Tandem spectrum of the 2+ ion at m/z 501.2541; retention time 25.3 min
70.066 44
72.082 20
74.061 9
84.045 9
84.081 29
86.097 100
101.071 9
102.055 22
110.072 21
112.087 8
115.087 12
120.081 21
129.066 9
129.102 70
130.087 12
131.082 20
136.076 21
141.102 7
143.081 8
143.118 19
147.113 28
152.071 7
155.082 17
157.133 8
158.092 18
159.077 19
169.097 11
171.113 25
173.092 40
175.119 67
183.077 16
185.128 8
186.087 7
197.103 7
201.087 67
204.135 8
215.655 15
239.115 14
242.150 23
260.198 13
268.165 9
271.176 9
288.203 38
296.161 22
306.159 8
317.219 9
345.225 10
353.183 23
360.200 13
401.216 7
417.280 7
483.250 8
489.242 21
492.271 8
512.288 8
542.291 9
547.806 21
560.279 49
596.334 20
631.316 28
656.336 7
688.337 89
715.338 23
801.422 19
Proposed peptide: EALGAAENAR (prob. 99%)
Molecular formula: C40H68N14O16
Theoretical neutral mass: 1000.4938 Da
Explained intensity: 55%
Backbone bonds with an ion: 7 of 9
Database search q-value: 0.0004
Organism: Ectocarpus siliculosus
Measured neutral mass: 1000.494 Da
Residues the ladder does not order: E1-A2, N8-A9
Interpreted peaks: imm. L/I = 86.097 | y7 = 688.337 | y1 = 175.119 | b2 = 201.087 | y5 = 560.279 | a2 = 173.092 | y6 = 631.316 | LG internal = 171.113 | ALG internal = 242.150 | b4-H2O = 353.183 | a1 = 102.055 | b3-H2O = 296.161 | y4 = 489.242 | LG-CO internal = 143.118 | y8 = 801.422 | y1-NH3 = 158.092 | b2-H2O = 183.077 | y3 = 360.200 | AA-CO internal = 115.087 | imm. E-H2O = 84.045 | GA-CO internal = 101.071 | GA internal = 129.066 | AL-CO internal = 157.133 | AA internal = 143.081 | imm. R-NH3 = 112.087 | AL internal = 185.128 | y8++ = 401.216 | NA internal = 186.087

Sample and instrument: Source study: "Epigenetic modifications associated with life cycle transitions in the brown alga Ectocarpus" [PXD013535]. The sample was obtained from Ectocarpus siliculosus. The sample was digested using trypsin. Mass spectrometer Q Exactive HF-X, fragmentation HCD.